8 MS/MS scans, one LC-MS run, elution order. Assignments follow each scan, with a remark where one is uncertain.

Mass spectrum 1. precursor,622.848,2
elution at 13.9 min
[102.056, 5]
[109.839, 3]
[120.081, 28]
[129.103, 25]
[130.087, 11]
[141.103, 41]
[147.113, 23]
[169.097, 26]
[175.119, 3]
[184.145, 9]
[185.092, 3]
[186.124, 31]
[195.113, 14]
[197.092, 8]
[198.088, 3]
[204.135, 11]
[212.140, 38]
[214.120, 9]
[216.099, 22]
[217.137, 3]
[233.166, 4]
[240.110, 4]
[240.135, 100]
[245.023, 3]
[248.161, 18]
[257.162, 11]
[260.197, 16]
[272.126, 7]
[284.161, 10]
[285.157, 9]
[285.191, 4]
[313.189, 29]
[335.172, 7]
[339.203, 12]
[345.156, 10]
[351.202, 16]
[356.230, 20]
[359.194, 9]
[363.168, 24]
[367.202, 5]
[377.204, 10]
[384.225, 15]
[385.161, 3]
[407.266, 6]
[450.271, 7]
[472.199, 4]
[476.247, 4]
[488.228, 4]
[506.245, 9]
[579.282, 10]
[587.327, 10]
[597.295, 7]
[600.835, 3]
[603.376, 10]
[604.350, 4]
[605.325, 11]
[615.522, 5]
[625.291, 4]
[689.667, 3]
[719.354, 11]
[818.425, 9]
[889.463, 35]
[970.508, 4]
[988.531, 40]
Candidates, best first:
- AK[Carbamidomethyl]VAVNVEETK (prob. 90%)
Elemental formula: C53H93N15O19
Interpreted peaks:
[102.056, 5] imm. E
[109.839, 3] n/a
[120.081, 28] n/a
[129.103, 25] y1-18
[130.087, 11] y1-17
[141.103, 41] n/a
[147.113, 23] y1
[169.097, 26] n/a
[175.119, 3] n/a
[184.145, 9] n/a
[185.092, 3] n/a
[186.124, 31] int VN-28
[195.113, 14] n/a
[197.092, 8] n/a
[198.088, 3] n/a
[204.135, 11] n/a
[212.140, 38] n/a
[214.120, 9] int VN
[216.099, 22] n/a
[217.137, 3] n/a
[233.166, 4] n/a
[240.110, 4] n/a
[240.135, 100] b2-17
[245.023, 3] n/a
[248.161, 18] y2
[257.162, 11] b2
[260.197, 16] n/a
[272.126, 7] n/a
[284.161, 10] n/a
[285.157, 9] int AVN
[285.191, 4] int K[Carbamidomethyl]V
[313.189, 29] int VNV
[335.172, 7] n/a
[339.203, 12] b3-17
[345.156, 10] n/a
[351.202, 16] n/a
[356.230, 20] b3
[359.194, 9] y3-18
[363.168, 24] n/a
[367.202, 5] n/a
[377.204, 10] y3
[384.225, 15] int VAVN
[385.161, 3] n/a
[407.266, 6] n/a
[450.271, 7] n/a
[472.199, 4] n/a
[476.247, 4] n/a
[488.228, 4] n/a
[506.245, 9] y4
[579.282, 10] n/a
[587.327, 10] y10^2
[597.295, 7] n/a
[600.835, 3] n/a
[603.376, 10] n/a
[604.350, 4] n/a
[605.325, 11] n/a
[615.522, 5] n/a
[625.291, 4] n/a
[689.667, 3] n/a
[719.354, 11] y6
[818.425, 9] y7
[889.463, 35] y8
[970.508, 4] y9-18
[988.531, 40] y9

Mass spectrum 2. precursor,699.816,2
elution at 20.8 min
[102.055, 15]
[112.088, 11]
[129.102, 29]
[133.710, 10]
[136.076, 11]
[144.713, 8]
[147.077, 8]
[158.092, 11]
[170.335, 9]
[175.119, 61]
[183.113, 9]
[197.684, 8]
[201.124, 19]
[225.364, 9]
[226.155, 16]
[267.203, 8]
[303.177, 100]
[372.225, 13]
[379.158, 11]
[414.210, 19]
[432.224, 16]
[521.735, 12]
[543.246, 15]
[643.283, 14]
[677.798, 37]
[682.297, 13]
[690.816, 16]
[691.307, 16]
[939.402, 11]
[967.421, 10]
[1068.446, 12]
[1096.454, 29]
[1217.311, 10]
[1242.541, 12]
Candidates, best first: no peptide assigned

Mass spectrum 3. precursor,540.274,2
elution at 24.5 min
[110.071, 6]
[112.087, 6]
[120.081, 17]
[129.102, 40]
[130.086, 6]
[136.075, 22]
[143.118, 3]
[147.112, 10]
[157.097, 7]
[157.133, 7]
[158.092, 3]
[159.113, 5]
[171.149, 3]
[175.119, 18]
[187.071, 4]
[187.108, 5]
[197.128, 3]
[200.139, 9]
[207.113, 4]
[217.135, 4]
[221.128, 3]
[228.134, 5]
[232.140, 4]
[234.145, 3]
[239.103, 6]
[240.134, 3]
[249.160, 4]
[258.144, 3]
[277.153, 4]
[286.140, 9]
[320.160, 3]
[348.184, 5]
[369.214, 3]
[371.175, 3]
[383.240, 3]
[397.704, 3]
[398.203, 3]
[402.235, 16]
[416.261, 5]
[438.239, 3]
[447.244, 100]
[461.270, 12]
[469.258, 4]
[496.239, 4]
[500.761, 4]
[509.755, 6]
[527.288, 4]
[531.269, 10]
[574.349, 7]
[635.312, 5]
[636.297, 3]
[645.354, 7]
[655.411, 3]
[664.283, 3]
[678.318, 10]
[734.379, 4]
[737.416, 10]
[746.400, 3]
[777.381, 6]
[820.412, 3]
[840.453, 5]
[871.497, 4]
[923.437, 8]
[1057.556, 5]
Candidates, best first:
- ADVVGAEALGR and a sodium ion in place of a proton (+21.982 Da), position not fixed by the fragments (prob. 90%)
Interpreted peaks:
[110.071, 6] n/a
[112.087, 6] imm. R-17
[120.081, 17] n/a
[129.102, 40] n/a
[130.086, 6] n/a
[136.075, 22] n/a
[143.118, 3] n/a
[147.112, 10] n/a
[157.097, 7] n/a
[157.133, 7] n/a
[158.092, 3] y1-17
[159.113, 5] n/a
[171.149, 3] n/a
[175.119, 18] y1
[187.071, 4] b2
[187.108, 5] n/a
[197.128, 3] n/a
[200.139, 9] n/a
[207.113, 4] n/a
[217.135, 4] n/a
[221.128, 3] n/a
[228.134, 5] int VGA
[232.140, 4] y2
[234.145, 3] n/a
[239.103, 6] n/a
[240.134, 3] n/a
[249.160, 4] n/a
[258.144, 3] a3
[277.153, 4] n/a
[286.140, 9] b3
[320.160, 3] n/a
[348.184, 5] n/a
[369.214, 3] n/a
[371.175, 3] n/a
[383.240, 3] n/a
[397.704, 3] n/a
[398.203, 3] n/a
[402.235, 16] n/a
[416.261, 5] y4
[438.239, 3] y9-18^2
[447.244, 100] y9^2
[461.270, 12] n/a
[469.258, 4] n/a
[496.239, 4] y10-17^2
[500.761, 4] n/a
[509.755, 6] n/a
[527.288, 4] n/a
[531.269, 10] precursor-18^2
[574.349, 7] n/a
[635.312, 5] n/a
[636.297, 3] n/a
[645.354, 7] n/a
[655.411, 3] n/a
[664.283, 3] n/a
[678.318, 10] y7-17
[734.379, 4] n/a
[737.416, 10] n/a
[746.400, 3] n/a
[777.381, 6] y8-17
[820.412, 3] n/a
[840.453, 5] n/a
[871.497, 4] n/a
[923.437, 8] n/a
[1057.556, 5] n/a

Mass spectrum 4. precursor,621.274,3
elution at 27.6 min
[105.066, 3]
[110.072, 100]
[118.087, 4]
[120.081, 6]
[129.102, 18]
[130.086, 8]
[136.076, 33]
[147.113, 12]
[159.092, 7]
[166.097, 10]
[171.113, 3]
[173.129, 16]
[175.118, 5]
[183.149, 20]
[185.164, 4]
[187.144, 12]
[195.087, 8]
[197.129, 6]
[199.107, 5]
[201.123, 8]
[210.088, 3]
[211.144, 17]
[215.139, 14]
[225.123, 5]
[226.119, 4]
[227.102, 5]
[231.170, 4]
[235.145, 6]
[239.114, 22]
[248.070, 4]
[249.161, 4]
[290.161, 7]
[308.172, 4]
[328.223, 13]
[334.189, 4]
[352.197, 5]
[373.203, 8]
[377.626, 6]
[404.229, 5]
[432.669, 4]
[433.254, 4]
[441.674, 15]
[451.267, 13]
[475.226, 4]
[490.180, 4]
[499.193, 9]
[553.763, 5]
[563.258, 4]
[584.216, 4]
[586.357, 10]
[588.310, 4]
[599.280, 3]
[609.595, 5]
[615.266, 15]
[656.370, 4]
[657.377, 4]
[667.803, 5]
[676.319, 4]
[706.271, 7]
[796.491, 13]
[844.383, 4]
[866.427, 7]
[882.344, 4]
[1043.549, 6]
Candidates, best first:
- HTIVPESTDGNGPDWAK, carrying a potassium ion in place of a proton (+37.956 Da) at an undetermined site (prob. 40%)
Interpreted peaks:
[105.066, 3] n/a
[110.072, 100] imm. H
[118.087, 4] n/a
[120.081, 6] n/a
[129.102, 18] y1-18
[130.086, 8] y1-17
[136.076, 33] n/a
[147.113, 12] y1
[159.092, 7] imm. W
[166.097, 10] n/a
[171.113, 3] n/a
[173.129, 16] n/a
[175.118, 5] n/a
[183.149, 20] n/a
[185.164, 4] n/a
[187.144, 12] int TI-28
[195.087, 8] n/a
[197.129, 6] int VP
[199.107, 5] int PE-28
[201.123, 8] y2-17
[210.088, 3] n/a
[211.144, 17] n/a
[215.139, 14] int TI
[225.123, 5] n/a
[226.119, 4] n/a
[227.102, 5] int PE
[231.170, 4] n/a
[235.145, 6] n/a
[239.114, 22] b2
[248.070, 4] n/a
[249.161, 4] n/a
[290.161, 7] n/a
[308.172, 4] n/a
[328.223, 13] n/a
[334.189, 4] b3-18
[352.197, 5] b3
[373.203, 8] n/a
[377.626, 6] n/a
[404.229, 5] y3
[432.669, 4] y8-18^2
[433.254, 4] b4-18
[441.674, 15] y8^2
[451.267, 13] b4
[475.226, 4] n/a
[490.180, 4] y9-18^2
[499.193, 9] y9^2
[553.763, 5] n/a
[563.258, 4] n/a
[584.216, 4] y11-18^2
[586.357, 10] n/a
[588.310, 4] n/a
[599.280, 3] n/a
[609.595, 5] n/a
[615.266, 15] precursor-18^3
[656.370, 4] n/a
[657.377, 4] n/a
[667.803, 5] n/a
[676.319, 4] n/a
[706.271, 7] y13^2
[796.491, 13] n/a
[844.383, 4] n/a
[866.427, 7] n/a
[882.344, 4] y8
[1043.549, 6] n/a

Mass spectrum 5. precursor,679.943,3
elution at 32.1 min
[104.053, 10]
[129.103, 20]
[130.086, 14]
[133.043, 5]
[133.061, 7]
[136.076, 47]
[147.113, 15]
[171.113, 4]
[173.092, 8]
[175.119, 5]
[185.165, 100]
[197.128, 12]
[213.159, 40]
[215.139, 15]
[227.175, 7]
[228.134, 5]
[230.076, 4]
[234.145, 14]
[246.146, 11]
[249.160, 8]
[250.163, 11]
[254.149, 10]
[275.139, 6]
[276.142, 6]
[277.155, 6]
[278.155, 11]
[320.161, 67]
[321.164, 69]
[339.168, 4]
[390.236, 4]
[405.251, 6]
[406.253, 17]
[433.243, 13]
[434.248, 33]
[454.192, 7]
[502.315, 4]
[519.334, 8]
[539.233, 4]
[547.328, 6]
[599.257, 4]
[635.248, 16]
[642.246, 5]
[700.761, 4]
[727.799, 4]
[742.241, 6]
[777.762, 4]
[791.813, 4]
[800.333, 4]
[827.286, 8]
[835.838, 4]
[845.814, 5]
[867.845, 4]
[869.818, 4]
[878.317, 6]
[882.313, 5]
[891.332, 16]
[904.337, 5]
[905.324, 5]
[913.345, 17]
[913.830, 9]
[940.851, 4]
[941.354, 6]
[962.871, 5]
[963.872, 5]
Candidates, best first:
- IVATVAPC[Carbamidomethyl]C[Carbamidomethyl]SGDMVTC[Carbamidomethyl]MK plus a calcium ion in place of two protons (+37.947 Da), site not determined (prob. 40%)
Interpreted peaks:
[104.053, 10] imm. M
[129.103, 20] y1-18
[130.086, 14] y1-17
[133.043, 5] imm. C(cam)
[133.061, 7] n/a
[136.076, 47] n/a
[147.113, 15] y1
[171.113, 4] n/a
[173.092, 8] n/a
[175.119, 5] n/a
[185.165, 100] a2
[197.128, 12] n/a
[213.159, 40] b2
[215.139, 15] n/a
[227.175, 7] n/a
[228.134, 5] n/a
[230.076, 4] n/a
[234.145, 14] n/a
[246.146, 11] n/a
[249.160, 8] n/a
[250.163, 11] n/a
[254.149, 10] n/a
[275.139, 6] n/a
[276.142, 6] n/a
[277.155, 6] n/a
[278.155, 11] y2
[320.161, 67] n/a
[321.164, 69] n/a
[339.168, 4] n/a
[390.236, 4] n/a
[405.251, 6] n/a
[406.253, 17] n/a
[433.243, 13] n/a
[434.248, 33] n/a
[454.192, 7] n/a
[502.315, 4] n/a
[519.334, 8] n/a
[539.233, 4] y4
[547.328, 6] n/a
[599.257, 4] n/a
[635.248, 16] n/a
[642.246, 5] y17^3
[700.761, 4] n/a
[727.799, 4] n/a
[742.241, 6] y12^2
[777.762, 4] y13^2
[791.813, 4] n/a
[800.333, 4] n/a
[827.286, 8] y14^2
[835.838, 4] n/a
[845.814, 5] n/a
[867.845, 4] n/a
[869.818, 4] n/a
[878.317, 6] n/a
[882.313, 5] n/a
[891.332, 16] n/a
[904.337, 5] y16-18^2
[905.324, 5] n/a
[913.345, 17] y16^2
[913.830, 9] n/a
[940.851, 4] n/a
[941.354, 6] n/a
[962.871, 5] y17^2
[963.872, 5] n/a

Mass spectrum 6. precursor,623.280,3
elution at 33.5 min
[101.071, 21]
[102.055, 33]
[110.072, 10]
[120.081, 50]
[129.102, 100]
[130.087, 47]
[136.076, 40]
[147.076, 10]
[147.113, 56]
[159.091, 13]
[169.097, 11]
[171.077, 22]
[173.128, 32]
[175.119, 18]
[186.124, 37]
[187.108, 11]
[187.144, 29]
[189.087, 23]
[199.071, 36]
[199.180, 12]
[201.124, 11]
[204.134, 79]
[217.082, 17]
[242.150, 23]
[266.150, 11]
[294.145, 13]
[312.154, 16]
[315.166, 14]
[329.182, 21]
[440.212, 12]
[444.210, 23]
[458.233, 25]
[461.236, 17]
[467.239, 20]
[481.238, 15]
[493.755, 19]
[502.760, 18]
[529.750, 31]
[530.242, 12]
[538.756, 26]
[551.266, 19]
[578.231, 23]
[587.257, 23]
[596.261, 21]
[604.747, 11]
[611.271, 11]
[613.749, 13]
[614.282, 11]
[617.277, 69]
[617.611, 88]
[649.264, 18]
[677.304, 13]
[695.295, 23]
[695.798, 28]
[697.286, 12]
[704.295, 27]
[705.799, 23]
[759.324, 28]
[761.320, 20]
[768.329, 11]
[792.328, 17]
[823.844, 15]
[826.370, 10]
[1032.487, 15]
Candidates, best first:
- ESLQLAAPIDDTDQEGK with a calcium ion in place of two protons (+37.947 Da) (unlocalised) (prob. 90%)
Interpreted peaks:
[101.071, 21] imm. Q
[102.055, 33] a1
[110.072, 10] n/a
[120.081, 50] n/a
[129.102, 100] y1-18
[130.087, 47] y1-17
[136.076, 40] n/a
[147.076, 10] n/a
[147.113, 56] y1
[159.091, 13] n/a
[169.097, 11] int AP
[171.077, 22] n/a
[173.128, 32] int SL-28
[175.119, 18] n/a
[186.124, 37] y2-18
[187.108, 11] y2-17
[187.144, 29] n/a
[189.087, 23] a2
[199.071, 36] b2-18
[199.180, 12] n/a
[201.124, 11] int SL
[204.134, 79] y2
[217.082, 17] b2
[242.150, 23] int LQ
[266.150, 11] n/a
[294.145, 13] n/a
[312.154, 16] b3-18
[315.166, 14] y3-18
[329.182, 21] int SLQ
[440.212, 12] b4-18
[444.210, 23] y4-17
[458.233, 25] b4
[461.236, 17] y4
[467.239, 20] n/a
[481.238, 15] n/a
[493.755, 19] n/a
[502.760, 18] n/a
[529.750, 31] n/a
[530.242, 12] n/a
[538.756, 26] n/a
[551.266, 19] n/a
[578.231, 23] y10^2
[587.257, 23] n/a
[596.261, 21] n/a
[604.747, 11] y11-18^2
[611.271, 11] n/a
[613.749, 13] y11^2
[614.282, 11] n/a
[617.277, 69] precursor-18^3
[617.611, 88] precursor-17^3
[649.264, 18] y12^2
[677.304, 13] y6
[695.295, 23] n/a
[695.798, 28] n/a
[697.286, 12] y13-17^2
[704.295, 27] n/a
[705.799, 23] y13^2
[759.324, 28] n/a
[761.320, 20] y14-17^2
[768.329, 11] n/a
[792.328, 17] y7
[823.844, 15] n/a
[826.370, 10] y15^2
[1032.487, 15] n/a

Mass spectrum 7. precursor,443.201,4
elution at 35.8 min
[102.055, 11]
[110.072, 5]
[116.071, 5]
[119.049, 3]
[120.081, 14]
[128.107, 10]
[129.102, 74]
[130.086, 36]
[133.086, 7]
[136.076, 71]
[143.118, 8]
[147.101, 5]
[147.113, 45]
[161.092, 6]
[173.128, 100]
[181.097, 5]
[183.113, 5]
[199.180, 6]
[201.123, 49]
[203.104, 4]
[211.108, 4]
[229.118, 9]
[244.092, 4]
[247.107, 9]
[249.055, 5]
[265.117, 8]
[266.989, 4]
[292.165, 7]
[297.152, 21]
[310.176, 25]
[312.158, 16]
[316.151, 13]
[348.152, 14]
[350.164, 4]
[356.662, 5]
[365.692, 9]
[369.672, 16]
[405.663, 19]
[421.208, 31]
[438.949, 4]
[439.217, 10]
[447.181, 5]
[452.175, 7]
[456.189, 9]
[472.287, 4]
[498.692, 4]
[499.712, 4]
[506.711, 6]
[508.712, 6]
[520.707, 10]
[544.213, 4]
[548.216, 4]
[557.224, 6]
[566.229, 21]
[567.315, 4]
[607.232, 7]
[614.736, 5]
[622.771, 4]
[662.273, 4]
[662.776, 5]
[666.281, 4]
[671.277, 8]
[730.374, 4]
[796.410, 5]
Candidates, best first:
- SIDLLDDTEYKEYK with a calcium ion in place of two protons (+37.947 Da) (unlocalised) (prob. 90%)
Interpreted peaks:
[102.055, 11] imm. E
[110.072, 5] n/a
[116.071, 5] n/a
[119.049, 3] n/a
[120.081, 14] n/a
[128.107, 10] n/a
[129.102, 74] y1-18
[130.086, 36] y1-17
[133.086, 7] n/a
[136.076, 71] imm. Y
[143.118, 8] n/a
[147.101, 5] n/a
[147.113, 45] y1
[161.092, 6] n/a
[173.128, 100] a2
[181.097, 5] n/a
[183.113, 5] b2-18
[199.180, 6] n/a
[201.123, 49] b2
[203.104, 4] n/a
[211.108, 4] y3-18^2
[229.118, 9] int ID
[244.092, 4] n/a
[247.107, 9] n/a
[249.055, 5] n/a
[265.117, 8] n/a
[266.989, 4] n/a
[292.165, 7] y2-18
[297.152, 21] n/a
[310.176, 25] y2
[312.158, 16] n/a
[316.151, 13] b3
[348.152, 14] n/a
[350.164, 4] n/a
[356.662, 5] n/a
[365.692, 9] y5^2
[369.672, 16] n/a
[405.663, 19] n/a
[421.208, 31] y3-18
[438.949, 4] precursor-17^4
[439.217, 10] y3
[447.181, 5] n/a
[452.175, 7] n/a
[456.189, 9] n/a
[472.287, 4] n/a
[498.692, 4] n/a
[499.712, 4] n/a
[506.711, 6] n/a
[508.712, 6] n/a
[520.707, 10] n/a
[544.213, 4] n/a
[548.216, 4] y8-18^2
[557.224, 6] y8^2
[566.229, 21] n/a
[567.315, 4] y4
[607.232, 7] n/a
[614.736, 5] y9^2
[622.771, 4] n/a
[662.273, 4] y10-18^2
[662.776, 5] y10-18^2 13C
[666.281, 4] b11^2
[671.277, 8] y10^2
[730.374, 4] y5
[796.410, 5] n/a

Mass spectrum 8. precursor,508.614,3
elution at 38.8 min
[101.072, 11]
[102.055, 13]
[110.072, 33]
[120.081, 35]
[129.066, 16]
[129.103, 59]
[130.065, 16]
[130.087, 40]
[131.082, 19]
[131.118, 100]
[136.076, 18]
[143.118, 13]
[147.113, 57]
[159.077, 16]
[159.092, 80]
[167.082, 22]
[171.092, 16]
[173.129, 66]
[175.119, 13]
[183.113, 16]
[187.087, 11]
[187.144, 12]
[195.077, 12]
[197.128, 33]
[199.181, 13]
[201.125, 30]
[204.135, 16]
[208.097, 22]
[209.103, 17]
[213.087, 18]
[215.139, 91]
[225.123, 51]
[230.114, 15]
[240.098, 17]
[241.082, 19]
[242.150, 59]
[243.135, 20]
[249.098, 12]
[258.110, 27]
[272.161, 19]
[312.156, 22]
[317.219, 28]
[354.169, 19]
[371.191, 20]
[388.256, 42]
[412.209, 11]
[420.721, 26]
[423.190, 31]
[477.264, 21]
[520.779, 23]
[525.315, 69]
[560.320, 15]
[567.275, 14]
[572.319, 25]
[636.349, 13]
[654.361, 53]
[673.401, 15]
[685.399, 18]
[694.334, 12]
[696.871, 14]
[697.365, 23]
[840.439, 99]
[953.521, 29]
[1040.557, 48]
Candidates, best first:
- IQELSLWEHAGLK (prob. 99%)
Elemental formula: C70H110N18O20
Source protein: Apolipoprotein B-100 (apoba, A0A1S3SQ44)
Specificity: one end was not made by the enzyme
Interpreted peaks:
[101.072, 11] imm. Q
[102.055, 13] imm. E
[110.072, 33] imm. H
[120.081, 35] n/a
[129.066, 16] int AG
[129.103, 59] y1-18
[130.065, 16] n/a
[130.087, 40] y1-17
[131.082, 19] n/a
[131.118, 100] n/a
[136.076, 18] n/a
[143.118, 13] n/a
[147.113, 57] y1
[159.077, 16] n/a
[159.092, 80] imm. W
[167.082, 22] n/a
[171.092, 16] n/a
[173.129, 66] int LS-28
[175.119, 13] n/a
[183.113, 16] int LS-18
[187.087, 11] n/a
[187.144, 12] n/a
[195.077, 12] n/a
[197.128, 33] n/a
[199.181, 13] n/a
[201.125, 30] int LS
[204.135, 16] n/a
[208.097, 22] n/a
[209.103, 17] int HA
[213.087, 18] n/a
[215.139, 91] int EL-28
[225.123, 51] b2-17
[230.114, 15] int QE-28
[240.098, 17] int QE-18
[241.082, 19] n/a
[242.150, 59] b2
[243.135, 20] int EL
[249.098, 12] n/a
[258.110, 27] int QE
[272.161, 19] n/a
[312.156, 22] n/a
[317.219, 28] y3
[354.169, 19] b3-17
[371.191, 20] b3
[388.256, 42] y4
[412.209, 11] y7-17^2
[420.721, 26] y7^2
[423.190, 31] n/a
[477.264, 21] y8^2
[520.779, 23] y9^2
[525.315, 69] y5
[560.320, 15] n/a
[567.275, 14] n/a
[572.319, 25] n/a
[636.349, 13] y6-18
[654.361, 53] y6
[673.401, 15] n/a
[685.399, 18] n/a
[694.334, 12] n/a
[696.871, 14] y12-18^2
[697.365, 23] y12-17^2
[840.439, 99] y7
[953.521, 29] y8
[1040.557, 48] y9

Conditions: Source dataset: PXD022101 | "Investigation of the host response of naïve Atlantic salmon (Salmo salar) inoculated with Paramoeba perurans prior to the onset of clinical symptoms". Organism: Salmo salar. Sample conditions: material: blood serum. Digested with trypsin. Fragment spectra were generated by HCD and measured on Q Exactive.